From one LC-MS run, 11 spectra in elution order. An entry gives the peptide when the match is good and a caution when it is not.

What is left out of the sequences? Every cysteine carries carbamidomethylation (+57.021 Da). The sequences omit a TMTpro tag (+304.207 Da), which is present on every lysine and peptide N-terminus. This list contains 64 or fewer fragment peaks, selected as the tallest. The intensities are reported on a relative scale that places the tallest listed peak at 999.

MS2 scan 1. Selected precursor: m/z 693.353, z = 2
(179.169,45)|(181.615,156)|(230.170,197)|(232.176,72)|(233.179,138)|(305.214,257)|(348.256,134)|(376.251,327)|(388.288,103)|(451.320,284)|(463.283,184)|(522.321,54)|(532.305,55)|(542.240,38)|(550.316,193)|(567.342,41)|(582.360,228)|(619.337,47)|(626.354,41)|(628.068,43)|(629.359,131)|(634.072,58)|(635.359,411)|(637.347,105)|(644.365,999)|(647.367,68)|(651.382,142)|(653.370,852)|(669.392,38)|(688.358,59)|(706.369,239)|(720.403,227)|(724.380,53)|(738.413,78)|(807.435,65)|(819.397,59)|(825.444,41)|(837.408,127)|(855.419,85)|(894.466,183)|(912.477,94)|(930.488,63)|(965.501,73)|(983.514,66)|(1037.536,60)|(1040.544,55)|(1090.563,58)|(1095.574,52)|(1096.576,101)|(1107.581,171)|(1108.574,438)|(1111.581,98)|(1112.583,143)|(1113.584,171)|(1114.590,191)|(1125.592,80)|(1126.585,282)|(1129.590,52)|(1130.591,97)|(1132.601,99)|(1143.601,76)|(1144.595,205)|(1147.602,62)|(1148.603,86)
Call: ASSSS[Phospho]MK (0.95)
Annotation: 451.32 -> y1 +K, 582.36 -> y2 +M, 376.25 -> b1 +A, 463.28 -> b2 +S, 550.32 -> b3 +S, 637.35 -> b4 +S, 651.38 -> y3-H3PO4, 738.41 -> y4-H3PO4, 825.44 -> y5-H3PO4, 912.48 -> y6-H3PO4, 532.31 -> b3-H2O, 619.34 -> b4-H2O, 706.37 -> b5-H3PO4, 837.41 -> b6-H3PO4, 348.26 -> a1, 522.32 -> a3, 644.37 -> precursor-H3PO4 2+, 305.21 -> intact tag

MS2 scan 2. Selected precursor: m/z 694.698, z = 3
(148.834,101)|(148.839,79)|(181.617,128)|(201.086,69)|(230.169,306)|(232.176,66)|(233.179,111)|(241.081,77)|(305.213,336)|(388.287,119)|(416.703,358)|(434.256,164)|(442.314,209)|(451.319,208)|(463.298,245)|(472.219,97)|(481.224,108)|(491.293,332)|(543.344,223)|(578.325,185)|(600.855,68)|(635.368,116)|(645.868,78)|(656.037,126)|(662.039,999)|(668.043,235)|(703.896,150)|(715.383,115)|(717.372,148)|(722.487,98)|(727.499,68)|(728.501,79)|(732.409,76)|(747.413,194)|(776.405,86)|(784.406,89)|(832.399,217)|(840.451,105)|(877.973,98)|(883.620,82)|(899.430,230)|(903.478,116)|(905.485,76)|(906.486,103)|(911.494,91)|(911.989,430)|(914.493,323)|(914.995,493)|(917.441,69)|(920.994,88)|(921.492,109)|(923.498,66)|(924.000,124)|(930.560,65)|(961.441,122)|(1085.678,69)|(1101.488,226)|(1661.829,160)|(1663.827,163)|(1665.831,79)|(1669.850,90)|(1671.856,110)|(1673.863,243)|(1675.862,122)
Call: WSHS[Phospho]DSDKK (0.99)
Annotation: 451.32 -> y1 +K, 883.62 -> y2 +K, 442.31 -> y2 2+, 1085.68 -> y4 +SD, 543.34 -> y4 2+, 600.86 -> y5 2+ +D, 491.29 -> b1 +W, 578.33 -> b2 +S, 715.38 -> b3 +H, 635.37 -> y6-H3PO4 2+, 703.90 -> y7-H3PO4 2+, 747.41 -> y8-H3PO4 2+, 784.41 -> b4-H3PO4, 899.43 -> b5-H3PO4, 1101.49 -> b7-H3PO4, 463.30 -> a1, 662.04 -> precursor-H3PO4 3+, 305.21 -> intact tag

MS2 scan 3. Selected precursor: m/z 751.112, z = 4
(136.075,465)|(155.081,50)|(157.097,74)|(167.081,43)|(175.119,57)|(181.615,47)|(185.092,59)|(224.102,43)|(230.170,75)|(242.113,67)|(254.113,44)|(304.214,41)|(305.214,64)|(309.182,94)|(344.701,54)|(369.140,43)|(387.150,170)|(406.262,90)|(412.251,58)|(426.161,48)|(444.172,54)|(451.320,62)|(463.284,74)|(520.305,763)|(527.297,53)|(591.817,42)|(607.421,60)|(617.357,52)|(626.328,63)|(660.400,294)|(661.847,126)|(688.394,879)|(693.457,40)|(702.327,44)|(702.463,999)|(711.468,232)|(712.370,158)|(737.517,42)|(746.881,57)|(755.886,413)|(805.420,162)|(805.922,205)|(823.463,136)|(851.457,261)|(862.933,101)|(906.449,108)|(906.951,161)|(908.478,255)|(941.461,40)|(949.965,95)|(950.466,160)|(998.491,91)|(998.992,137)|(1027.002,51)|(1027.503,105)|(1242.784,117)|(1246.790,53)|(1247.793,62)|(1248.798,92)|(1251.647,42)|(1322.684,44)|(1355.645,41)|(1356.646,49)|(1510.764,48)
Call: TGGPAYGPSSDVSTAS[Phospho]ETESEKR (0.98)
Annotation: 175.12 -> y1 +R, 607.42 -> y2 +K, 304.21 -> y2 2+, 412.25 -> y4 2+ +SE, 527.30 -> y6 2+ +TE, 591.82 -> y7 2+ +E, 406.26 -> b1 +T, 463.28 -> b2 +G, 520.31 -> b3 +G, 617.36 -> b4 +P, 688.39 -> b5 +A, 851.46 -> b6 +Y, 908.48 -> b7 +G, 1251.65 -> y8-H3PO4, 626.33 -> y8-H3PO4 2+, 1322.68 -> y9-H3PO4, 661.85 -> y9-H3PO4 2+, 702.33 -> y9-NH3 2+, 712.37 -> y10-H3PO4 2+, 1510.76 -> y11-H3PO4, 755.89 -> y11-H3PO4 2+, 805.42 -> y12-H3PO4 2+, 862.93 -> y13-H3PO4 2+, 906.45 -> y14-H3PO4 2+, 949.97 -> y15-H3PO4 2+, 998.49 -> y16-H3PO4 2+, 1027.00 -> y17-H3PO4 2+, 660.40 -> a5, 823.46 -> a6, 155.08 -> internal GP, 157.10 -> internal PS-CO, 167.08 -> internal PS-H2O, 185.09 -> internal PS, 224.10 -> internal GPS-H2O, 242.11 -> internal GPS, 387.15 -> internal PSSD, 136.08 -> immonium Y, 305.21 -> intact tag, 805.92 -> y12-H3PO4 2+ isotope, 906.95 -> y14-H3PO4 2+ isotope, 950.47 -> y15-H3PO4 2+ isotope, 998.99 -> y16-H3PO4 2+ isotope, 1027.50 -> y17-H3PO4 2+ isotope

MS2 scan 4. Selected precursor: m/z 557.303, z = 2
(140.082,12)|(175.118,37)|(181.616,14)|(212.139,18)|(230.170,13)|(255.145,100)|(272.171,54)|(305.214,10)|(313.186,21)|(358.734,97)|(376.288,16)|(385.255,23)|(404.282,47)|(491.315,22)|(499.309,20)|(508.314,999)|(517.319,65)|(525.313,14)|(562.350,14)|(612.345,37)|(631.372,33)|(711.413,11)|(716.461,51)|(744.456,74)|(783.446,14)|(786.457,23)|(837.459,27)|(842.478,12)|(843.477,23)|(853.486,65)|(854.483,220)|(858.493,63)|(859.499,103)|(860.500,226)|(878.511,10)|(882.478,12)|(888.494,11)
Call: VSAS[Phospho]LPR (0.99)
Annotation: 175.12 -> y1 +R, 272.17 -> y2 +P, 385.26 -> y3 +L, 404.28 -> b1 +V, 491.32 -> b2 +S, 562.35 -> b3 +A, 255.15 -> y2-NH3, 525.31 -> y5-H3PO4, 612.35 -> y6-H3PO4, 631.37 -> b4-H3PO4, 744.46 -> b5-H3PO4, 376.29 -> a1, 508.31 -> precursor-H3PO4 2+, 305.21 -> intact tag

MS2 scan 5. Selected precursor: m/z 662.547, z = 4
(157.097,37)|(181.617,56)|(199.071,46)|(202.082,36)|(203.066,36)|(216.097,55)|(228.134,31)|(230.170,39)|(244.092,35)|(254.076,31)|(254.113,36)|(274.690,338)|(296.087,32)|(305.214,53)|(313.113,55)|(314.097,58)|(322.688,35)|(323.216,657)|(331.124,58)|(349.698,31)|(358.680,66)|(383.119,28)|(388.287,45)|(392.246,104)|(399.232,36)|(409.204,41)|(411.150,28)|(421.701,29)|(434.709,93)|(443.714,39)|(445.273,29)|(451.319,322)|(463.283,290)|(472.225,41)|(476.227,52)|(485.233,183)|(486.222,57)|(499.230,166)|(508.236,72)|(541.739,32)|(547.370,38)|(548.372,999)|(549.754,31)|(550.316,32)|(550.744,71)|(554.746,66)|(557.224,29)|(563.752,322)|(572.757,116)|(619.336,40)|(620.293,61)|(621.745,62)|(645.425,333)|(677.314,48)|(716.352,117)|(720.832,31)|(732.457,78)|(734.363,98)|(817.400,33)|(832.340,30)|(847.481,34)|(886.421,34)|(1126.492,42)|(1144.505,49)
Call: SASS[Phospho]DTS[Phospho]EELNSQDSPPK (0.45); or SASS[Phospho]DT[Phospho]SEELNSQDSPPK (0.30); or SASS[Phospho]DTSEELNS[Phospho]QDSPPK (0.15)
Positional isomers that this scan does not fully resolve.
Annotation, taking the likeliest candidate: 451.32 -> y1 +K, 548.37 -> y2 +P, 274.69 -> y2 2+, 645.43 -> y3 +P, 323.22 -> y3 2+, 732.46 -> y4 +S, 847.48 -> y5 +D, 392.25 -> b1 +S, 463.28 -> b2 +A, 550.32 -> b3 +S, 832.34 -> b5 +S[Phospho]D, 445.27 -> b2-H2O, 619.34 -> b4-H3PO4, 734.36 -> b5-H3PO4, 202.08 -> internal NS, 203.07 -> internal DS, 216.10 -> internal SQ, 228.13 -> internal LN, 244.09 -> internal QD, 313.11 -> internal SQD-H2O, 331.12 -> internal SQD, 486.22 -> internal EELN, 305.21 -> intact tag

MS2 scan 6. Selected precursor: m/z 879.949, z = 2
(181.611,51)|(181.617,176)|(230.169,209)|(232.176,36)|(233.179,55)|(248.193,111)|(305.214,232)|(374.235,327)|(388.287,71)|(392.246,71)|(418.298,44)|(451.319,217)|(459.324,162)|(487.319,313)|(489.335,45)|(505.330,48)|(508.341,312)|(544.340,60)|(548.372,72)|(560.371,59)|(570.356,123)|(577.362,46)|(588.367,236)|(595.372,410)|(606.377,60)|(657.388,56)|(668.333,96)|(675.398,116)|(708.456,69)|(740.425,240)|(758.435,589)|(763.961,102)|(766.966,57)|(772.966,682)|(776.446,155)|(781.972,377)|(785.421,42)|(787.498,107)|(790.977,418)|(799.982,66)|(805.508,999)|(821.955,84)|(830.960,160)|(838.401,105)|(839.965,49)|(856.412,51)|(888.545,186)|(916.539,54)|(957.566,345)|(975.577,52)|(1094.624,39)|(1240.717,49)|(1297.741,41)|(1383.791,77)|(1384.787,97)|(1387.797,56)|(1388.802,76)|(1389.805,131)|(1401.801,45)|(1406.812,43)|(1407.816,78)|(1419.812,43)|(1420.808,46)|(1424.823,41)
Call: SITS[Phospho]T[Phospho]PLSGK (0.55); or SIT[Phospho]ST[Phospho]PLSGK (0.35); or S[Phospho]ITST[Phospho]PLSGK (0.05)
Positional isomers that this scan does not fully resolve.
Annotation, taking the likeliest candidate: 451.32 -> y1 +K, 508.34 -> y2 +G, 595.37 -> y3 +S, 708.46 -> y4 +L, 805.51 -> y5 +P, 392.25 -> b1 +S, 505.33 -> b2 +I, 606.38 -> b3 +T, 577.36 -> y3-H2O, 787.50 -> y5-H2O, 888.55 -> y6-H3PO4, 487.32 -> b2-H2O, 588.37 -> b3-H2O, 675.40 -> b4-H3PO4, 856.41 -> b5-H3PO4, 830.96 -> precursor-H3PO4 2+, 305.21 -> intact tag

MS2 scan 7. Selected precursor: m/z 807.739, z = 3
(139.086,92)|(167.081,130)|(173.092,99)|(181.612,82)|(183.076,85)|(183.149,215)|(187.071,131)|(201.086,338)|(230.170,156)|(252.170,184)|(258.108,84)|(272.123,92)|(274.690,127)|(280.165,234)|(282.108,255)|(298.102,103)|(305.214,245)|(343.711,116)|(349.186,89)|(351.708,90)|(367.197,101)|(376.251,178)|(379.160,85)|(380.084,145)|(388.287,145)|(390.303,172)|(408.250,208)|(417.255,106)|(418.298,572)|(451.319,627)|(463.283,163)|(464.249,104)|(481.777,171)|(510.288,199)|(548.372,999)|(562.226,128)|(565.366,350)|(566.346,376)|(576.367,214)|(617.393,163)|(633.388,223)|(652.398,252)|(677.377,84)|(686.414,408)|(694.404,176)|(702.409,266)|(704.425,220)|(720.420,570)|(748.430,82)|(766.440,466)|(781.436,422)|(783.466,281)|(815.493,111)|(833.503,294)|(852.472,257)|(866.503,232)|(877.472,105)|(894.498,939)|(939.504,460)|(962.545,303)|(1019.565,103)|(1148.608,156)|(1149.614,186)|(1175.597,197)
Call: ASLGSLEGEAEAEASS[Phospho]PK (0.95); or ASLGSLEGEAEAEAS[Phospho]SPK (0.05)
Positional isomers that this scan does not fully resolve.
Annotation, taking the likeliest candidate: 451.32 -> y1 +K, 548.37 -> y2 +P, 274.69 -> y2 2+, 376.25 -> b1 +A, 463.28 -> b2 +S, 576.37 -> b3 +L, 633.39 -> b4 +G, 720.42 -> b5 +S, 833.50 -> b6 +L, 962.55 -> b7 +E, 1019.57 -> b8 +G, 1148.61 -> b9 +E, 617.39 -> y3-H3PO4, 349.19 -> y3-H2O 2+, 704.43 -> y4-H3PO4, 702.41 -> b5-H2O, 815.49 -> b6-H2O, 258.11 -> internal GEA, 272.12 -> internal AEA, 305.21 -> intact tag, 1149.61 -> b9 isotope

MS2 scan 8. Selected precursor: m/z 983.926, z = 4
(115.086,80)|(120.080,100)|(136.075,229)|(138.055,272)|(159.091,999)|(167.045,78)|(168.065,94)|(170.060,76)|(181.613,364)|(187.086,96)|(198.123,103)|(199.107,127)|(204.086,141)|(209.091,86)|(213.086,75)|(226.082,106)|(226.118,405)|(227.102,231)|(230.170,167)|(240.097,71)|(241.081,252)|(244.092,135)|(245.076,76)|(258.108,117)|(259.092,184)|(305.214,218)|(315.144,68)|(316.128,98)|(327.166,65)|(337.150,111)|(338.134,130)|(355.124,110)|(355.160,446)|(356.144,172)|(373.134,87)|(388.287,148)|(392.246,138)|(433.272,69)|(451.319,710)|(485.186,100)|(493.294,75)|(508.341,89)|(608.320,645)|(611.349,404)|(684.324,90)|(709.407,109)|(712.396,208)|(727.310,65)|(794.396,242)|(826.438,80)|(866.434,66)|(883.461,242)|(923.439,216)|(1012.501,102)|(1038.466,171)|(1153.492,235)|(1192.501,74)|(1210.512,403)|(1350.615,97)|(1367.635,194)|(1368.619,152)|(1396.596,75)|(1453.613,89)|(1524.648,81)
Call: STDWEDDGWGAWEENEPQEPEEEGNTCK (0.99)
Annotation: 451.32 -> y1 +K, 611.35 -> y2 +C, 712.40 -> y3 +T, 826.44 -> y4 +N, 883.46 -> y5 +G, 1012.50 -> y6 +E, 1367.64 -> y9 +PEE, 684.32 -> y9 2+, 392.25 -> b1 +S, 493.29 -> b2 +T, 608.32 -> b3 +D, 794.40 -> b4 +W, 923.44 -> b5 +E, 1038.47 -> b6 +D, 1153.49 -> b7 +D, 1210.51 -> b8 +G, 1396.60 -> b9 +W, 1453.61 -> b10 +G, 1524.65 -> b11 +A, 866.43 -> y5-NH3, 1350.62 -> y9-NH3, 1192.50 -> b8-H2O, 198.12 -> internal PQ-CO, 199.11 -> internal EP-CO, 209.09 -> internal EP-H2O, 226.08 -> internal EN-H2O, 226.12 -> internal PQ, 227.10 -> internal EP, 240.10 -> internal QE-H2O, 241.08 -> internal EE-H2O, 244.09 -> internal EN, 245.08 -> internal ED, 258.11 -> internal QE, 259.09 -> internal EE, 315.14 -> internal WGA, 316.13 -> internal WE, 337.15 -> internal EPQ-H2O, 338.13 -> internal EPE-H2O, 355.12 -> internal EEN-H2O, 355.16 -> internal EPQ, 356.14 -> internal EPE, 373.13 -> internal EEN, 485.19 -> internal EPEE, 159.09 -> immonium W, 305.21 -> intact tag

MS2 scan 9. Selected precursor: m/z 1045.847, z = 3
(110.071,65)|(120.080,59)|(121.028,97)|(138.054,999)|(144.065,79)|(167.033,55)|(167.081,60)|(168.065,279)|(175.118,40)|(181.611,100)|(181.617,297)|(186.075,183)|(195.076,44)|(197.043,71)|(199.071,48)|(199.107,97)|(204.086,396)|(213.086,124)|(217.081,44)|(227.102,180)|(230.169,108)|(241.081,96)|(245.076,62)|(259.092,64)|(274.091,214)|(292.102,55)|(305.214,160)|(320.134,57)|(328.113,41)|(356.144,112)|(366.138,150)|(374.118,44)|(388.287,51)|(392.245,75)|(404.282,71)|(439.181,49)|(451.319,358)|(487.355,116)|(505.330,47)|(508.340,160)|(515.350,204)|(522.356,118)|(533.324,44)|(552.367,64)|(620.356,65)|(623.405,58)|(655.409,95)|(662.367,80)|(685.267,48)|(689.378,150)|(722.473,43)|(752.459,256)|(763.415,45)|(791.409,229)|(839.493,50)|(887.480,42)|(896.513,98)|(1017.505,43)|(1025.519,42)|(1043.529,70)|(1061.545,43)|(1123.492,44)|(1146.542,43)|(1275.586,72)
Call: SLDS[Phospho]PTSSPDLGDGLENGLGSPFGK (0.85); or SLDSPTSS[Phospho]PDLGDGLENGLGSPFGK (0.05)
Positional isomers that this scan does not fully resolve.
Annotation, taking the likeliest candidate: 451.32 -> y1 +K, 508.34 -> y2 +G, 655.41 -> y3 +F, 752.46 -> y4 +P, 839.49 -> y5 +S, 896.51 -> y6 +G, 392.25 -> b1 +S, 505.33 -> b2 +L, 620.36 -> b3 +D, 689.38 -> b4-H3PO4, 887.48 -> b6-H3PO4, 1061.55 -> b8-H3PO4, 120.08 -> immonium F, 305.21 -> intact tag

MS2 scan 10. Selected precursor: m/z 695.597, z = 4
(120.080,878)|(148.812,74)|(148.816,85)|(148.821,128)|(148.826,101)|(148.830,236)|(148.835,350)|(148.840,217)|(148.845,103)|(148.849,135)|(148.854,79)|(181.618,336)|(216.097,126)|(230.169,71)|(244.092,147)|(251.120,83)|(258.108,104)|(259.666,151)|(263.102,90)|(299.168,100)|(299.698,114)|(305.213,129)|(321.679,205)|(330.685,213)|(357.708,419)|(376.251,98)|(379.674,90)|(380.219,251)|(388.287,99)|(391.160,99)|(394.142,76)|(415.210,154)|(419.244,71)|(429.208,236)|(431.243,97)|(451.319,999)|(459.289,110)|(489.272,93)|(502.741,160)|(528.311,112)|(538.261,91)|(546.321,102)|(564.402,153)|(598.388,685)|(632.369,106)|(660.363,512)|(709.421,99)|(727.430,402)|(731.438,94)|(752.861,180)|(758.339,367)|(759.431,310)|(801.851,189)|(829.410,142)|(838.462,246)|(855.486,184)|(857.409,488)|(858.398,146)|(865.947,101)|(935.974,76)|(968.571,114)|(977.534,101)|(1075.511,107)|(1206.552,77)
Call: AT[Phospho]SNVFAMFDQSQIQEFK (0.75); or ATS[Phospho]NVFAMFDQSQIQEFK (0.25)
Positional isomers that this scan does not fully resolve.
Annotation, taking the likeliest candidate: 451.32 -> y1 +K, 598.39 -> y2 +F, 299.70 -> y2 2+, 727.43 -> y3 +E, 855.49 -> y4 +Q, 968.57 -> y5 +I, 376.25 -> b1 +A, 758.34 -> b4 +T[Phospho]SN, 857.41 -> b5 +V, 1075.51 -> b7 +FA, 1206.55 -> b8 +M, 709.42 -> y3-H2O, 838.46 -> y4-NH3, 419.24 -> y4-H2O 2+, 459.29 -> b2-H3PO4, 546.32 -> b3-H3PO4, 660.36 -> b4-H3PO4, 759.43 -> b5-H3PO4, 977.53 -> b7-H3PO4, 829.41 -> a5, 216.10 -> internal QS, 244.09 -> internal DQ, 258.11 -> internal QE, 263.10 -> internal FD, 391.16 -> internal FDQ, 394.14 -> internal MFD, 120.08 -> immonium F, 305.21 -> intact tag

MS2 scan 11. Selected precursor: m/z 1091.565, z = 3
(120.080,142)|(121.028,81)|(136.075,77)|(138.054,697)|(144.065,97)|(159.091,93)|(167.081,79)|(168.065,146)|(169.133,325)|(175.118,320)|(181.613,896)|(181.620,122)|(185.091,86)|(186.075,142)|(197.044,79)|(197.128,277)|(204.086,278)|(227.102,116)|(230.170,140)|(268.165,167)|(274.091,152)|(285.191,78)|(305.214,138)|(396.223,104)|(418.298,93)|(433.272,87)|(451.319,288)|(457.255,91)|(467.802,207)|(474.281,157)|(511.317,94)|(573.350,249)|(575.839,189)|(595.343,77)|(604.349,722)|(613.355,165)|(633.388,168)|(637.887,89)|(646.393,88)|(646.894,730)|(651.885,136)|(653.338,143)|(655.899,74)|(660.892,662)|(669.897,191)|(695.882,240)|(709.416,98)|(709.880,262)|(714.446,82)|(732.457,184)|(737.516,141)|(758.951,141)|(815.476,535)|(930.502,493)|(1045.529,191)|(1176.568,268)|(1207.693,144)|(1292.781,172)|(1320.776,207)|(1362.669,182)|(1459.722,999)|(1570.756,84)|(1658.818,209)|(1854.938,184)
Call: KQS[Phospho]SEGIPVAQPSVMDDIEVWLR (0.90); or KQSS[Phospho]EGIPVAQPSVMDDIEVWLR (0.10)
Positional isomers that this scan does not fully resolve.
Annotation, taking the likeliest candidate: 175.12 -> y1 +R, 474.28 -> y3 +WL, 573.35 -> y4 +V, 815.48 -> y6 +IE, 930.50 -> y7 +D, 1045.53 -> y8 +D, 1176.57 -> y9 +M, 1362.67 -> y11 +SV, 1459.72 -> y12 +P, 1658.82 -> y14 +AQ, 1854.94 -> y16 +PV, 737.52 -> b1 +K, 653.34 -> b6 2+, 709.88 -> b7 2+ +I, 457.26 -> y3-NH3, 1570.76 -> y13-NH3, 467.80 -> b3-H3PO4 2+, 511.32 -> b4-H3PO4 2+, 575.84 -> b5-H3PO4 2+, 1207.69 -> b6-H3PO4, 604.35 -> b6-H3PO4 2+, 1320.78 -> b7-H3PO4, 660.89 -> b7-H3PO4 2+, 709.42 -> b8-H3PO4 2+, 758.95 -> b9-H3PO4 2+, 167.08 -> internal PS-H2O, 169.13 -> internal PV-CO, 185.09 -> internal PS, 197.13 -> internal PV, 268.17 -> internal GIP, 396.22 -> internal PVAQ, 159.09 -> immonium W, 305.21 -> intact tag

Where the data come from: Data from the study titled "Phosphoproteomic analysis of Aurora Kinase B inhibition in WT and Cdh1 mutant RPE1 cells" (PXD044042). The specimen is from Homo sapiens. Urea lysis, reduction/alkylation, LysC/trypsin digestion, TMT16 labelling, pooling, Fe-NTA phosphopeptide enrichment, StageTip desalting; hrMS2 on Orbitrap Eclipse (flow-through fractionated by basic reverse phase for RTS-SPS-MS3). Experimental condition: strain: RPE1; material: cells; tmt mix: wild type and Cdh1 mutant, barasertib and untreated. For digestion, trypsin was used. The instrument was Orbitrap Eclipse, and the fragmentation method was HCD.